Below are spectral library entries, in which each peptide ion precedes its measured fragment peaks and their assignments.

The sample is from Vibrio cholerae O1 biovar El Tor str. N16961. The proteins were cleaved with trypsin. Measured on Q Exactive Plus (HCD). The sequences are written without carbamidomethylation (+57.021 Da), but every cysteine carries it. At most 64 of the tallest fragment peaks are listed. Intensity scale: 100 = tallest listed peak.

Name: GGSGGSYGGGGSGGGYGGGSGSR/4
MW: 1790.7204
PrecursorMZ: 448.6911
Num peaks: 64
115.050 16 b2
117.066 4 int GS-CO
119.049 5
127.050 5 int GS-H2O
136.076 100 immonium Y
145.061 8 int GS
156.076 3
157.061 2
158.093 2 y1-NH3
172.072 5 int GGG
175.119 5 y1
184.072 7 b3-H2O
193.097 5 int YG-CO
194.600 5 y4-H2O++
202.082 7 b3
203.606 3 y4++
214.083 2
221.092 4 int YG
223.111 7 y5-H2O++
241.093 6 b4-H2O
251.622 7 y6-H2O++
259.104 5 b4
262.150 4 y2
271.104 3
280.133 3 y7-H2O++
281.087 2
290.112 2
298.114 5 b5-H2O
307.139 4
316.125 4 b5
319.172 19 y3
355.136 5
367.135 4
385.146 10 b6-H2O
393.086 6
403.158 3 b6
406.205 12 y4
412.157 4
434.168 2
445.220 2 y5-H2O
461.178 3
463.226 21 y5
469.180 4
473.175 2
491.188 2
502.244 3
518.200 3
520.249 23 y6
530.199 4
548.210 6 b7-H2O
559.260 8 y7-H2O
560.253 3
575.221 2
577.269 59 y7
587.221 3
605.232 3 b8-H2O
632.245 2
644.238 2
662.253 3 b9-H2O
719.273 3 b10-H2O
740.335 5 y8
797.353 5 y9
854.373 4 y10
911.395 5 y11
Estimated confidence: 90%